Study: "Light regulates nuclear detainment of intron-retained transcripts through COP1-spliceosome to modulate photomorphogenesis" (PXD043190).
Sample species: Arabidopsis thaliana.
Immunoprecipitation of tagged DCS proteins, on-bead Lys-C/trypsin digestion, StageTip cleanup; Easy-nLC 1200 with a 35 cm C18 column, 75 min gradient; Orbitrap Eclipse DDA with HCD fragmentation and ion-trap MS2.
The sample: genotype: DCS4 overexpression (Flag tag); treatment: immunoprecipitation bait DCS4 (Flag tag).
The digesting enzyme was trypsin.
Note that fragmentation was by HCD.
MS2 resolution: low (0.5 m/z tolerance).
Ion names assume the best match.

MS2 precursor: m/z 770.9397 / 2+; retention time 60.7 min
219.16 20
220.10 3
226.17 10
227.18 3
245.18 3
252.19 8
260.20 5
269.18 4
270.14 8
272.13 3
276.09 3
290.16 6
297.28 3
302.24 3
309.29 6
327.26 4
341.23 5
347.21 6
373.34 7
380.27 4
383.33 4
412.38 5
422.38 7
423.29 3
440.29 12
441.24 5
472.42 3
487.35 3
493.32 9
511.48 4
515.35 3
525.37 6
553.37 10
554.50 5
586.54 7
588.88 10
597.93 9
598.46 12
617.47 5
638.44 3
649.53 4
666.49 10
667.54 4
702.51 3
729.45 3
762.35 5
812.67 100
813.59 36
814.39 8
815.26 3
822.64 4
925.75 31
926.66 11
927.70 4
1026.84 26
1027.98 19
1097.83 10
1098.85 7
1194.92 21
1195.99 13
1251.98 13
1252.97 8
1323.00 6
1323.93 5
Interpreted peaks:
ion	m/z
b2	219.16
b4	347.21
y3	373.34
y4	472.42
a6	487.35
b6	515.35
y5	586.54
y11^2	597.93
b7-H2O	598.46
b8	729.45
y7	812.67
y7 iso1	813.59
y8	925.75
y8 iso1	926.66
y9	1026.84
y9 iso1	1027.98
y10	1097.83
y10 iso1	1098.85
y11	1194.92
y11 iso1	1195.99
y12	1251.98
y12 iso1	1252.97
y13	1323.00
y13 iso1	1323.93
Suggested sequence: FAAGPATLPENVLLK
Reliability: firm
Modified residues: none; Formula: C72H117N17O20; Error: -0.8 ppm; Explained intensity: 64%; Cleavages seen: 10 of 14; Measured neutral mass: 1539.865 Da; Cleavage: one end was not made by the enzyme; Order not shown by the fragments: F1-A2, P9-E10, L13-K15